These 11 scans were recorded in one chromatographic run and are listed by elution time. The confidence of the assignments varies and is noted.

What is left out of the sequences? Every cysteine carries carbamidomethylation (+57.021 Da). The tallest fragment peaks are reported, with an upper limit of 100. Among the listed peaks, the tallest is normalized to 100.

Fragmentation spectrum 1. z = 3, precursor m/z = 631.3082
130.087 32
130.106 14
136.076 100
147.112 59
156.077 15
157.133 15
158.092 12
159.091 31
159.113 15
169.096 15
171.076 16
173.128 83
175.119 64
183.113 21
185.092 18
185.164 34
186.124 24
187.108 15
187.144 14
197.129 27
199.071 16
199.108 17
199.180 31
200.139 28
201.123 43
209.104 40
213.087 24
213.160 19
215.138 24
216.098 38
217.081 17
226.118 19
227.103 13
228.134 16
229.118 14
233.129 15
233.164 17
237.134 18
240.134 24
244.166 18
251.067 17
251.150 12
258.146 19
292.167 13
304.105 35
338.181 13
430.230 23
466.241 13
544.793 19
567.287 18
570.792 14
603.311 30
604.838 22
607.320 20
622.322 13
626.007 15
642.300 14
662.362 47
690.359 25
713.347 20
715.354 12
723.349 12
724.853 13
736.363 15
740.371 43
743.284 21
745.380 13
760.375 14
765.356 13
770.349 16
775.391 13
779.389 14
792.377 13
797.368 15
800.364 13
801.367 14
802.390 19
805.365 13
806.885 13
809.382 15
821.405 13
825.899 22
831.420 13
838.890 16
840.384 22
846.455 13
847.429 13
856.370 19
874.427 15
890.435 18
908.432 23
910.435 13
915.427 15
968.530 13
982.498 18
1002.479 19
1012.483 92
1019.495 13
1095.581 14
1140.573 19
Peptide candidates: {"TNANWYKPNSFTQYR at M+2": "98%"}
Matched intensity: 22%
Cleavages seen: 9 of 14
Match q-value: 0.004
Peak assignments: 136.076 [imm(Y)], 158.092 [y(1)-NH3], 159.091 [imm(W)], 175.119 [y(1)], 199.071 [b(2)-NH3], 216.098 [b(2)], 338.181 [y(2)], 466.241 [y(3)], 567.287 [y(4)], 570.792 [y(9) 2+], 736.363 [y(11)-H2O 2+], 802.390 [y(12) 2+], 915.427 [y(7)], 1012.483 [y(8)], 1140.573 [y(9)]

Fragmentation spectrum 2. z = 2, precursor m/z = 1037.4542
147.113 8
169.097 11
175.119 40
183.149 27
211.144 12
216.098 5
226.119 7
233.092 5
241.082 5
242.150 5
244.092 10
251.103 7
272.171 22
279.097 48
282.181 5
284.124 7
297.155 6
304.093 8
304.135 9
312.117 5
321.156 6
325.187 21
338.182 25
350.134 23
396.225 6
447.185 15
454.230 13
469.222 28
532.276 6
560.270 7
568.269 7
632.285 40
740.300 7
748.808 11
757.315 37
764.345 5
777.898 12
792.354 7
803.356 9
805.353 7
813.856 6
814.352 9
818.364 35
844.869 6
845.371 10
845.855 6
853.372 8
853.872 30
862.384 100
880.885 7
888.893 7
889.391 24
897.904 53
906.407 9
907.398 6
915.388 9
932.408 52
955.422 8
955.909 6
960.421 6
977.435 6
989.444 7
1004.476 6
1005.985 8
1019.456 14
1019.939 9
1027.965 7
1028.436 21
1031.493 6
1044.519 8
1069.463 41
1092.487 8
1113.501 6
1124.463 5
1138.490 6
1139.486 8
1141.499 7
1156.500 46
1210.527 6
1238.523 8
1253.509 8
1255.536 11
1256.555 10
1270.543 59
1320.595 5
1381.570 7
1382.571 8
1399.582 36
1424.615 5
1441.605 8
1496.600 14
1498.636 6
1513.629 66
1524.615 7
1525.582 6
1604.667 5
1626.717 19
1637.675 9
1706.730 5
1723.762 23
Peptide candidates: {"YDAPINENSHNWYMYR at M+1": "99%"}
Matched intensity: 79%
Cleavages seen: 15 of 15
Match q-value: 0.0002
Peak assignments: 169.097 [int. AP], 175.119 [y(1)], 183.149 [int. PI-CO], 211.144 [int. PI], 216.098 [int. NE-CO], 244.092 [int. NE], 251.103 [a(2)], 279.097 [b(2)], 282.181 [int. API], 284.124 [int. DAP], 321.156 [y(2)-NH3], 325.187 [int. PIN], 338.182 [y(2)], 350.134 [b(3)], 396.225 [int. APIN], 447.185 [b(4)], 454.230 [int. PINE], 469.222 [y(3)], 532.276 [a(5)], 560.270 [b(5)], 568.269 [int. PINEN], 632.285 [y(4)], 748.808 [y(11)-NH3 2+], 757.315 [y(11) 2+], 803.356 [b(7)], 805.353 [y(12)-NH3 2+], 813.856 [y(12) 2+], 814.352 [y(12) 2+ 13C], 818.364 [y(5)], 853.372 [y(13)-H2O 2+], 853.872 [y(13)-NH3 2+], 862.384 [y(13) 2+], 888.893 [y(14)-H2O 2+], 889.391 [y(14)-NH3 2+], 897.904 [y(14) 2+], 915.388 [y(6)-NH3], 932.408 [y(6)], 955.422 [y(15) 2+], 1028.436 [prec-NH3 2+], 1069.463 [y(7)], 1113.501 [a(10)], 1124.463 [b(10)-NH3], 1138.490 [y(8)-H2O], 1139.486 [y(8)-H2O 13C], 1141.499 [b(10)], 1156.500 [y(8)], 1253.509 [y(9)-NH3], 1255.536 [b(11)], 1270.543 [y(9)], 1381.570 [y(10)-H2O], 1382.571 [y(10)-H2O 13C], 1399.582 [y(10)], 1441.605 [b(12)], 1496.600 [y(11)-NH3], 1513.629 [y(11)], 1604.667 [b(13)], 1626.717 [y(12)], 1706.730 [y(13)-NH3], 1723.762 [y(13)]

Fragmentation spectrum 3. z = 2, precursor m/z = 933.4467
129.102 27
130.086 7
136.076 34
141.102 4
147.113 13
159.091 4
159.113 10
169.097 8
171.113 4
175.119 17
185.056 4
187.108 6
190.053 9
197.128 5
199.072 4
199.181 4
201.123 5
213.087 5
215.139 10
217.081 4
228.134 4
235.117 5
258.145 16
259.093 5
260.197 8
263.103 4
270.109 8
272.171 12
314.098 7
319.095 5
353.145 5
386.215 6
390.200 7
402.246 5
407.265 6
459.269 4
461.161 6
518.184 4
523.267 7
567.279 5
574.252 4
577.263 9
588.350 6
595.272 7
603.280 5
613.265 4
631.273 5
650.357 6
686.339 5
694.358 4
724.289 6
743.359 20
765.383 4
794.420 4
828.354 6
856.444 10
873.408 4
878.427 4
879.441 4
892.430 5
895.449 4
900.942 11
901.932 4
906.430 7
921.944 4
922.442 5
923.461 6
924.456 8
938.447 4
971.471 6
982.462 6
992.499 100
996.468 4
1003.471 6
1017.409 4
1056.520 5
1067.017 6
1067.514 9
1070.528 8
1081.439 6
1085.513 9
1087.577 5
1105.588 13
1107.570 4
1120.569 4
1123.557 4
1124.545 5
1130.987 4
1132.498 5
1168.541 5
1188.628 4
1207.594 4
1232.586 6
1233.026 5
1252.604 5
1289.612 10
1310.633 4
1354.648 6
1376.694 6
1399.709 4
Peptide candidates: {"EIGPDTM[+15.9949]IPCFSVNIR at M+1": "90%"}
Matched intensity: 26%
Cleavages seen: 7 of 15
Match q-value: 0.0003
Peak assignments: 175.119 [y(1)], 215.139 [a(2)], 270.109 [int. GPD], 402.246 [y(3)], 574.252 [int. PDTM[+15.9949]I], 588.350 [y(5)], 595.272 [b(6)-H2O], 873.408 [b(8)], 878.427 [y(7)-NH3], 895.449 [y(7)], 992.499 [y(8)], 1087.577 [y(9)-H2O], 1105.588 [y(9)], 1188.628 [y(10)-CH4SO], 1252.604 [y(10)]

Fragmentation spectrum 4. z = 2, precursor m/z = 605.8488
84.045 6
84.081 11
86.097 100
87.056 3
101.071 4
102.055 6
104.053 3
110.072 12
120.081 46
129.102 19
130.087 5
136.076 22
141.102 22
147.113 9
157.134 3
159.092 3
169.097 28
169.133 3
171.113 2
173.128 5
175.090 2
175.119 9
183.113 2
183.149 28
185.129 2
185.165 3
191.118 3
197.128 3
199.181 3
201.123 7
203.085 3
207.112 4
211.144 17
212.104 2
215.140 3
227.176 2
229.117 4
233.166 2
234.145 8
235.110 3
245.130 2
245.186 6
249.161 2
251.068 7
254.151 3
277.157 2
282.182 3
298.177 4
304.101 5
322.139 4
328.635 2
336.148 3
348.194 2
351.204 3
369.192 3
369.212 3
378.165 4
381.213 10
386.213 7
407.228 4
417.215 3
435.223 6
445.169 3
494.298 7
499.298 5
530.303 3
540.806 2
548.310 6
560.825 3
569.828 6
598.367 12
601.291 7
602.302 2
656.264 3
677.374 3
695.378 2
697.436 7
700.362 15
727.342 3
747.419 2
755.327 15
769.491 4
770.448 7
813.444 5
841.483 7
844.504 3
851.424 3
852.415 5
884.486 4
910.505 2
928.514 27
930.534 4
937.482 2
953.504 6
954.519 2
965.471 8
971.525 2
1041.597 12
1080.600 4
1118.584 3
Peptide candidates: {"APLSAYLLFSK at M+1": "99%"}
Matched intensity: 62%
Cleavages seen: 9 of 10
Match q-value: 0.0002
Peak assignments: 84.081 [imm(K-NH3)], 86.097 [imm(L/I)], 120.081 [imm(F)], 129.102 [y(1)-H2O], 130.087 [y(1)-NH3], 136.076 [imm(Y)], 141.102 [a(2)], 147.113 [y(1)], 169.097 [b(2)], 173.128 [int. LS-CO], 183.113 [int. LS-H2O], 183.149 [int. PL-CO], 199.181 [int. LL-CO], 201.123 [int. LS], 207.112 [int. AY-CO], 211.144 [int. PL], 227.176 [int. LL], 234.145 [y(2)], 235.110 [int. AY], 249.161 [int. YL-CO], 277.157 [int. YL], 282.182 [b(3)], 298.177 [int. PLS], 322.139 [int. SAY], 348.194 [int. AYL], 351.204 [b(4)-H2O], 369.212 [b(4)], 381.213 [y(3)], 435.223 [int. LSAY], 494.298 [y(4)], 560.825 [y(10)-H2O 2+], 569.828 [y(10) 2+], 770.448 [y(6)], 841.483 [y(7)], 910.505 [y(8)-H2O], 928.514 [y(8)], 1041.597 [y(9)]

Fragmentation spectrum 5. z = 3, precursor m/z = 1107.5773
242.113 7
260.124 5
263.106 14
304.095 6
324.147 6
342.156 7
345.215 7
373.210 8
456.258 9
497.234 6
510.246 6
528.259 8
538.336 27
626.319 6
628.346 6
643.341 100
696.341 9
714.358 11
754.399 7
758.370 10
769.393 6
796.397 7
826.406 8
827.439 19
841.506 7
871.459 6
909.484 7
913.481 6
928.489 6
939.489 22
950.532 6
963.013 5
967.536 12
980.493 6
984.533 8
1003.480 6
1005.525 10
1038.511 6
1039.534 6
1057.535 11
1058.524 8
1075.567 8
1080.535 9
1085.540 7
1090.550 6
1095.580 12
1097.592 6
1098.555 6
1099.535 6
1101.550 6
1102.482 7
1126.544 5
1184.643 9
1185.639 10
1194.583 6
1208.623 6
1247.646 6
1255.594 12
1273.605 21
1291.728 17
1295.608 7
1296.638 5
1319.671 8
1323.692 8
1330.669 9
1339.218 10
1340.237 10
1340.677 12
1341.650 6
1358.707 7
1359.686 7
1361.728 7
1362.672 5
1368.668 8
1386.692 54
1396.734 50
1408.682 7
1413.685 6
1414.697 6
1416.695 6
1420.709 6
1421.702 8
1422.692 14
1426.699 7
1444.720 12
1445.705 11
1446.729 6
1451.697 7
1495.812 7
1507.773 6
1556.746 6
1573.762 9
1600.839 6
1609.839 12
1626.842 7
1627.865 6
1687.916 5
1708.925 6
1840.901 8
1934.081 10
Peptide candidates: {"HGFSVSVITESEIPKVNVPDSILLDPGDNIK at M+1": "95%", "HGFSVSVITESEIPKVN[+0.9840]VPDSILLDPGDNIK": "5%"}
Either deamidation, or the instrument picked a heavier isotope.
Matched intensity: 48%
Cleavages seen: 17 of 30
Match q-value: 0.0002
Peak assignments (top candidate): 324.147 [b(3)-H2O], 342.156 [b(3)], 373.210 [int. SVSV], 497.234 [int. PGDNI], 510.246 [b(5)-H2O], 528.259 [b(5)], 538.336 [int. PKVNV], 626.319 [y(6)-NH3], 643.341 [y(6)], 696.341 [b(7)-H2O], 714.358 [b(7)], 758.370 [y(7)], 827.439 [b(8)], 871.459 [y(8)], 928.489 [b(9)], 967.536 [y(18) 2+], 984.533 [y(9)], 1039.534 [b(10)-H2O], 1057.535 [b(10)], 1126.544 [b(11)-H2O], 1184.643 [y(11)], 1185.639 [y(11) 13C], 1255.594 [b(12)-H2O], 1273.605 [b(12)], 1339.218 [b(25) 2+], 1368.668 [b(13)-H2O], 1386.692 [b(13)], 1396.734 [y(13)], 1495.812 [y(14)], 1609.839 [y(15)], 1708.925 [y(16)], 1934.081 [y(18)]

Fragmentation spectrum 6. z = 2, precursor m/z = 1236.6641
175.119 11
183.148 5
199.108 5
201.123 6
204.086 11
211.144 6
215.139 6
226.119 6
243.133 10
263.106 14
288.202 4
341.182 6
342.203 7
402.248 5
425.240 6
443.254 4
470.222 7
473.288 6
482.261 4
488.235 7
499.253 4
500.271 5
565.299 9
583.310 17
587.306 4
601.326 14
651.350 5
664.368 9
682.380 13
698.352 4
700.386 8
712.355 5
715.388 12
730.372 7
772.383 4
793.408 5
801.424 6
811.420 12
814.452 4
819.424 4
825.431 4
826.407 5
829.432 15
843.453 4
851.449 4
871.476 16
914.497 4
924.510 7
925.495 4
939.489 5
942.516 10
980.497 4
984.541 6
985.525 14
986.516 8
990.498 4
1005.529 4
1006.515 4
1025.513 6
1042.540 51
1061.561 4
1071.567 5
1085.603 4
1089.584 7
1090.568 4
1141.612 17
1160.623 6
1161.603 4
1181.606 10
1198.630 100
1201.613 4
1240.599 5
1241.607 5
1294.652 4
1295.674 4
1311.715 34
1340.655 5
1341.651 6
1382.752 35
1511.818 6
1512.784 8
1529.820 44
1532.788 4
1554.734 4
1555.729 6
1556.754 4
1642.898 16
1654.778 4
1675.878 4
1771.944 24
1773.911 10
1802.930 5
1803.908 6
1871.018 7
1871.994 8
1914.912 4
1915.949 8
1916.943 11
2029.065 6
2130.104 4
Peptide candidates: {"ELVTGTVEIFAIGVGNGVNQANLR at M+1": "99%"}
Matched intensity: 65%
Cleavages seen: 22 of 23
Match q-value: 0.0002
Peak assignments: 175.119 [y(1)], 201.123 [int. VT], 215.139 [a(2)], 243.133 [b(2)], 288.202 [y(2)], 342.203 [b(3)], 402.248 [y(3)], 425.240 [b(4)-H2O], 443.254 [b(4)], 473.288 [y(4)], 482.261 [b(5)-H2O], 500.271 [b(5)], 583.310 [b(6)-H2O], 601.326 [b(6)], 682.380 [b(7)-H2O], 698.352 [y(6)-NH3], 700.386 [b(7)], 715.388 [y(6)], 811.420 [b(8)-H2O], 814.452 [y(7)], 829.432 [b(8)], 871.476 [y(8)], 924.510 [b(9)-H2O], 942.516 [b(9)], 985.525 [y(9)], 1025.513 [y(10)-NH3], 1042.540 [y(10)], 1071.567 [b(10)-H2O], 1089.584 [b(10)], 1141.612 [y(11)], 1160.623 [b(11)], 1181.606 [y(12)-NH3], 1198.630 [y(12)], 1311.715 [y(13)], 1382.752 [y(14)], 1512.784 [y(15)-NH3], 1529.820 [y(15)], 1642.898 [y(16)], 1771.944 [y(17)], 1871.018 [b(19)], 2029.065 [y(20)], 2130.104 [y(21)]

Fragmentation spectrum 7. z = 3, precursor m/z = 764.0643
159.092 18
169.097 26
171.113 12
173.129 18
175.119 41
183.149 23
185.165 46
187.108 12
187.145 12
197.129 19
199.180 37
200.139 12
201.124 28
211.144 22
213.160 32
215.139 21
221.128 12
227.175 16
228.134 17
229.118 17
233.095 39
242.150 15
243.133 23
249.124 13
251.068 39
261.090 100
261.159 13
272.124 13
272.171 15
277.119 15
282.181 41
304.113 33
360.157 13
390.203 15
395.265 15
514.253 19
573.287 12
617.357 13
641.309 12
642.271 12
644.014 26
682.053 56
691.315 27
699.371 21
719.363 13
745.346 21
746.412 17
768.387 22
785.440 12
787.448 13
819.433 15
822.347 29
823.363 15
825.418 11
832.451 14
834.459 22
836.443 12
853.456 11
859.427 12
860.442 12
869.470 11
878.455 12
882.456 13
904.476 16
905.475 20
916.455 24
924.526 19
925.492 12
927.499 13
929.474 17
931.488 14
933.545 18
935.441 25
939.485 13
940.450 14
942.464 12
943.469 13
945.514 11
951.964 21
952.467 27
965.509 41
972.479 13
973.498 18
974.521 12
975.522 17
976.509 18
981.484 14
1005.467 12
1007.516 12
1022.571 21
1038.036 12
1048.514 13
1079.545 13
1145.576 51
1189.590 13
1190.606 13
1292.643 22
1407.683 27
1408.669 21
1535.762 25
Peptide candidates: {"MEVPALIKDFPLLMSHYER at M+1": "99%"}
Matched intensity: 28%
Cleavages seen: 11 of 18
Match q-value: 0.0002
Peak assignments: 175.119 [y(1)], 233.095 [a(2)], 261.090 [b(2)], 282.181 [int. PAL], 360.157 [b(3)], 395.265 [int. PALI], 573.287 [y(9) 2+], 644.014 [y(16) 3+], 691.315 [y(5)], 768.387 [y(12) 2+], 822.347 [y(6)], 935.441 [y(7)], 965.509 [y(16) 2+], 1048.514 [y(8)], 1145.576 [y(9)], 1292.643 [y(10)], 1407.683 [y(11)], 1535.762 [y(12)]

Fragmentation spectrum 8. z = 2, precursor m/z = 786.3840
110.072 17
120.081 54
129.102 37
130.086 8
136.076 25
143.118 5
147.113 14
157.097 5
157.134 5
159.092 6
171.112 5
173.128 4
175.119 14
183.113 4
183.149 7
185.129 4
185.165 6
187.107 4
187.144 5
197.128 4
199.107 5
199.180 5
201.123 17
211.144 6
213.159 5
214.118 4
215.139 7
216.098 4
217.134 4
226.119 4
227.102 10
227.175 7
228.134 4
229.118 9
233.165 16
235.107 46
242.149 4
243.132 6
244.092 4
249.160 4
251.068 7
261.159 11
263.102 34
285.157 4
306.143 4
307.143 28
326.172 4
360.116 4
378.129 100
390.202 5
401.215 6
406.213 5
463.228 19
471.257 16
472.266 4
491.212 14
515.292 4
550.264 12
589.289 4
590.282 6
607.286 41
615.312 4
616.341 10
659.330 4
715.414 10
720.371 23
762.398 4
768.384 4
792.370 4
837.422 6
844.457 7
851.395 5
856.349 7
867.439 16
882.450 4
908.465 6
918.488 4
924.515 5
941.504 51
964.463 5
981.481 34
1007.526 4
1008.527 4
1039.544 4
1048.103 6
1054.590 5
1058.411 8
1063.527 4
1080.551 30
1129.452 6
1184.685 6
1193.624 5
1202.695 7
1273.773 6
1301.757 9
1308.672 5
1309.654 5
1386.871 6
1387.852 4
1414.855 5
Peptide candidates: {"DFDIVNFLGSGVCK at M+1": "99%"}
Matched intensity: 58%
Cleavages seen: 12 of 13
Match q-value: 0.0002
Peak assignments: 120.081 [imm(F)], 129.102 [y(1)-H2O], 130.086 [y(1)-NH3], 143.118 [int. LG-CO], 147.113 [y(1)], 157.097 [int. GV], 171.112 [int. LG], 185.165 [int. IV-CO], 201.123 [int. DI-CO], 213.159 [int. IV], 214.118 [int. VN], 229.118 [int. DI], 233.165 [int. FL-CO], 235.107 [a(2)], 261.159 [int. FL], 263.102 [b(2)], 307.143 [y(2)], 360.116 [b(3)-H2O], 378.129 [b(3)], 406.213 [y(3)], 463.228 [y(4)], 491.212 [b(4)], 550.264 [y(5)], 590.282 [b(5)], 607.286 [y(6)], 720.371 [y(7)], 851.395 [b(7)], 867.439 [y(8)], 981.481 [y(9)], 1063.527 [y(10)-NH3], 1080.551 [y(10)], 1193.624 [y(11)], 1308.672 [y(12)]

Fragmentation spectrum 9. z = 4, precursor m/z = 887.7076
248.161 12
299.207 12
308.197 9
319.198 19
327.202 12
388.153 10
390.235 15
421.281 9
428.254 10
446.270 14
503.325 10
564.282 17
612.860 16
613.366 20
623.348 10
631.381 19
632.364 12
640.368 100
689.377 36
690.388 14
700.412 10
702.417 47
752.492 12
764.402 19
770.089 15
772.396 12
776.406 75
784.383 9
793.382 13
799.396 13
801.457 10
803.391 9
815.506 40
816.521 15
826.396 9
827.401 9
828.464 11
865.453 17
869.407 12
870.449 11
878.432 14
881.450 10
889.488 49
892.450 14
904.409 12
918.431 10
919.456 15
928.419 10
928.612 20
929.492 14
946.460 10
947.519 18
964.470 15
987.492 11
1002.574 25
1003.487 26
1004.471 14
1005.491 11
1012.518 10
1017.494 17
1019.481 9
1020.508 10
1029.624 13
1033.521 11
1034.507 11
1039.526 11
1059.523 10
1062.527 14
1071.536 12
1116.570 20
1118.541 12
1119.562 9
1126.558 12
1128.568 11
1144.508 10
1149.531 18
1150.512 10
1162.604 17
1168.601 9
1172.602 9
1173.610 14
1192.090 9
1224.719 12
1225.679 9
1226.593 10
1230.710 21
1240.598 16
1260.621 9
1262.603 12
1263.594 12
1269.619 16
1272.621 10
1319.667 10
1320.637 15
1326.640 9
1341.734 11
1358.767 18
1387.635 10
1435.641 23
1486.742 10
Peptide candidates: {"GVGLVCLGDDIHHLPLDDLTNQCLISGWGTLR at M+3": "85%", "another sequence or form": "15%"}
Matched intensity: 18%
Cleavages seen: 9 of 31
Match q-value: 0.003
Peak assignments: 299.207 [a(4)], 327.202 [b(4)], 446.270 [y(4)], 689.377 [y(6)], 776.406 [y(7)], 889.488 [y(8)], 1002.574 [y(9)], 1020.508 [b(19) 2+], 1162.604 [y(10)], 1192.090 [b(22) 2+], 1263.594 [b(23)-NH3 2+], 1486.742 [b(14)]

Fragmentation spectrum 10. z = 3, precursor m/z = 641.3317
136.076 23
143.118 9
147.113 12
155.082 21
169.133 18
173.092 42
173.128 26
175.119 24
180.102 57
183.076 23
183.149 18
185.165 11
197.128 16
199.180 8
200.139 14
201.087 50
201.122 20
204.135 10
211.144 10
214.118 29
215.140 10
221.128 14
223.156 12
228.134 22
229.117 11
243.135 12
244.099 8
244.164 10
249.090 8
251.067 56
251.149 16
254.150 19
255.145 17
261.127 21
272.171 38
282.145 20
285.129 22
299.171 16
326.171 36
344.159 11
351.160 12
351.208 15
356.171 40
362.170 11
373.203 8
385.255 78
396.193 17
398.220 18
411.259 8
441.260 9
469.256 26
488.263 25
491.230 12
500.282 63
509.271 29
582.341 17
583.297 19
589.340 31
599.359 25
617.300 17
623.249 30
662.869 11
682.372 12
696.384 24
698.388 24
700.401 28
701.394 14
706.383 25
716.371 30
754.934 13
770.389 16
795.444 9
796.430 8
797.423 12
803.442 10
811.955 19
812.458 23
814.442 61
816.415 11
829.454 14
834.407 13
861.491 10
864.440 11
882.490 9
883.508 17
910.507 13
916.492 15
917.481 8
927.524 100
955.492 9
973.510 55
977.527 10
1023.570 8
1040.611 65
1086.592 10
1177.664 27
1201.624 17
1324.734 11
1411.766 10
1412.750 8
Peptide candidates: {"LM[+15.9949]TFPLDIGSIVEHFGK at M+2": "90%"}
Matched intensity: 16%
Cleavages seen: 14 of 16
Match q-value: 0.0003
Peak assignments: 147.113 [y(1)], 197.128 [b(2)-CH4SO], 204.135 [y(2)], 261.127 [b(2)], 344.159 [b(3)-H2O], 351.208 [y(3)], 362.170 [b(3)], 488.263 [y(4)], 491.230 [b(4)-H2O], 617.300 [y(5)], 706.383 [y(13) 2+], 716.371 [y(6)], 829.454 [y(7)], 834.407 [b(7)], 916.492 [y(8)], 955.492 [y(9)-H2O], 973.510 [y(9)], 1086.592 [y(10)], 1201.624 [y(11)], 1411.766 [y(13)]

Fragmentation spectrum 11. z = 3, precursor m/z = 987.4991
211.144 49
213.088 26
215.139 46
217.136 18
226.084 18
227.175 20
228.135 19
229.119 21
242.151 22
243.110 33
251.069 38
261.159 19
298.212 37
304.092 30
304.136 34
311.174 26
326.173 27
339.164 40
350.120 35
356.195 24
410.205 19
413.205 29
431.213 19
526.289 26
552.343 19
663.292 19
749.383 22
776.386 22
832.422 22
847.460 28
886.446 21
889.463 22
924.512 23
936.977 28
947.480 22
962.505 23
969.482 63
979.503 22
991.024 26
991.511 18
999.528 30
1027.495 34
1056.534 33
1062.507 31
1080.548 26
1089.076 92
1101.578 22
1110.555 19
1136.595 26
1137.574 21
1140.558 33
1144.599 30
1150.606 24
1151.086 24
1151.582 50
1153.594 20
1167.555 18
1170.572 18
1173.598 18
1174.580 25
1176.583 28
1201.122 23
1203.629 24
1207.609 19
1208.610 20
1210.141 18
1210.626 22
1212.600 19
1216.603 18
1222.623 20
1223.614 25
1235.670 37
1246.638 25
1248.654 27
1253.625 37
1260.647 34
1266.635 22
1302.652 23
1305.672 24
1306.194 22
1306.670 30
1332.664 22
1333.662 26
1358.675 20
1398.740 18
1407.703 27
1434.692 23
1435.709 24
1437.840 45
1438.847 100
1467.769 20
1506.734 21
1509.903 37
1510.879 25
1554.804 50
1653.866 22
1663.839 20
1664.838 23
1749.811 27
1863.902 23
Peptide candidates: {"QNLASSFVNSFVNAAFGADKLLTEDGNK at M+3": "75%", "QNLASSFVN[+0.9840]SFVNAAFGADKLLTEDGNK at M+2": "10%"}
Either deamidation, or the instrument picked a heavier isotope.
Peak assignments (top candidate): 226.084 [b(2)-NH3], 243.110 [b(2)], 261.159 [y(2)], 339.164 [b(3)-NH3], 356.195 [b(3)], 410.205 [b(4)-NH3], 663.292 [y(6)], 776.386 [y(7)], 832.422 [y(16) 2+], 889.463 [y(8)], 1170.572 [y(22)-NH3 2+], 1203.629 [y(11)], 1222.623 [y(23) 2+], 1260.647 [y(12)], 1407.703 [y(13)], 1663.839 [y(16)], 1664.838 [y(16) 13C]

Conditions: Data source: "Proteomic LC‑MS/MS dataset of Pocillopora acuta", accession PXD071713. Material from Pocillopora acuta was analysed. Protease: trypsin. The instrument in this experiment was Q Exactive HF; ions were fragmented by HCD.